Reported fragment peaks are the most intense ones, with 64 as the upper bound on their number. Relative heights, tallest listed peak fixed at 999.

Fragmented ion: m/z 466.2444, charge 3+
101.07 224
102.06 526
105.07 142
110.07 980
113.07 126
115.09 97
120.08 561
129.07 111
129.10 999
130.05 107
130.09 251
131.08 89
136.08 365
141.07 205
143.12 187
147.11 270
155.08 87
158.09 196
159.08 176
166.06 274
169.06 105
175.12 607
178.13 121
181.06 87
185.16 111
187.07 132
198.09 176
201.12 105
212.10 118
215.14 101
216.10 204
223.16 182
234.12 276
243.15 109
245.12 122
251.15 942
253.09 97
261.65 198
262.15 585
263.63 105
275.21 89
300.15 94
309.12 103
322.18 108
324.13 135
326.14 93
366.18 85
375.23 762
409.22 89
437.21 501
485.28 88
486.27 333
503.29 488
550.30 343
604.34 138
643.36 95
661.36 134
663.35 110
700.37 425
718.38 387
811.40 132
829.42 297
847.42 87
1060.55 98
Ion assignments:
* 175.12 = y1 +R
* 262.15 = y2 +S
* 375.23 = y3 +L
* 503.29 = y4 +Q
* 604.34 = y5 +T
* 661.36 = y6 +G
* 718.38 = y7 +G
* 847.42 = y8 +E
* 251.15 = b2 +LH
* 366.18 = b3 +N(deam)
* 437.21 = b4 +A
* 550.30 = b5 +I
* 158.09 = y1-NH3
* 245.12 = y2-NH3
* 485.28 = y4-H2O
* 486.27 = y4-NH3
* 243.15 = y4-H2O++
* 643.36 = y6-H2O
* 322.18 = y6-H2O++
* 700.37 = y7-H2O
* 829.42 = y8-H2O
* 223.16 = a2
* 131.08 = internal GT-CO
* 141.07 = internal GT-H2O
* 159.08 = internal GT
* 187.07 = internal N(deam)A
* 198.09 = internal GGT-H2O
* 201.12 = internal LS
* 216.10 = internal GGT
* 253.09 = internal HN(deam)
* 300.15 = internal N(deam)AI
* 324.13 = internal HN(deam)A
* 101.07 = imm Q
* 102.06 = imm E
* 110.07 = imm H
Possible identities:
1. LHN(deam)AIEGGTQLSR (prob. 0.99)
PTMs: deamidation on N3
Formula: C58H97N19O21
Monoisotopic mass: 1395.7106 Da
Mass error: +0.5 ppm
Share of listed intensity explained: 65%
Cleavages seen: 11 of 12
Measured neutral mass: 1395.711 Da
Order taken from the database: L1-H2

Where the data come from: Source organism: Homo sapiens. The sample: material: peripheral blood mononuclear cells; treatment: untreated control; extract: nuclear proteins; method: Q Exactive LC-MS/MS. The peptides result from digestion with trypsin. The peptide ions were fragmented by HCD.